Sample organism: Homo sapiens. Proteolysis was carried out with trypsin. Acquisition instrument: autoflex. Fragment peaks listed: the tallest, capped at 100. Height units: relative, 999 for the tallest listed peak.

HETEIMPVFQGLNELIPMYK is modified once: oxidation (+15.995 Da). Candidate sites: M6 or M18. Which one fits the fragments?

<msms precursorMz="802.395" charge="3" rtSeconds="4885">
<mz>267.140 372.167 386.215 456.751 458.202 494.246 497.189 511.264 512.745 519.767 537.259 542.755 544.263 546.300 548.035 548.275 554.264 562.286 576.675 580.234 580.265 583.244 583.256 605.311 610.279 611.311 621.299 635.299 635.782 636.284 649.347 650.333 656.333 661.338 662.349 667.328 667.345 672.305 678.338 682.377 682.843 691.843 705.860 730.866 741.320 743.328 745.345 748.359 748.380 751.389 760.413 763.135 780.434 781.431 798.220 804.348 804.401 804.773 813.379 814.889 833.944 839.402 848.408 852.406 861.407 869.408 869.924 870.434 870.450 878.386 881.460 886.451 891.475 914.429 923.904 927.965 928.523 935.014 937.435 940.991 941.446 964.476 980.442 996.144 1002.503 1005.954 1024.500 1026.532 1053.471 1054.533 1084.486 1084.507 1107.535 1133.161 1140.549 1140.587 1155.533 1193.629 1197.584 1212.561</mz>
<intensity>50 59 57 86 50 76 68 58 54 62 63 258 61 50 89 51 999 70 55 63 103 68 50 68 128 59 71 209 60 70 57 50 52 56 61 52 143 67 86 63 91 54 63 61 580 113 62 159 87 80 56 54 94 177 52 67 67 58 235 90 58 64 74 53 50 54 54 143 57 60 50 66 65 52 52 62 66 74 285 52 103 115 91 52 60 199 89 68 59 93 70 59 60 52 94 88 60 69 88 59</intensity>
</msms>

HETEIMPVFQGLNELIPM[+15.9949]YK, modified at M18. The evidence from y4 at 554.264, b6 at 741.320 and b8 at 937.435 fits M18 and not M6.

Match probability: 0.99
Ions assigned: y4 (554.264); y5 (667.345); y6 (780.434); y10 (1193.629); y11(2+) (661.338); b4 (497.189); b5 (610.279); b6 (741.320); b8 (937.435); b9 (1084.507); b9(2+) (542.755); b10 (1212.561); b11(2+) (635.299); b12(2+) (691.843); b14(2+) (813.379); b15(2+) (869.924); y5-NH3 (650.333); y7-H2O (891.475); b12-H2O(2+) (682.843); b15-NH3(2+) (861.407)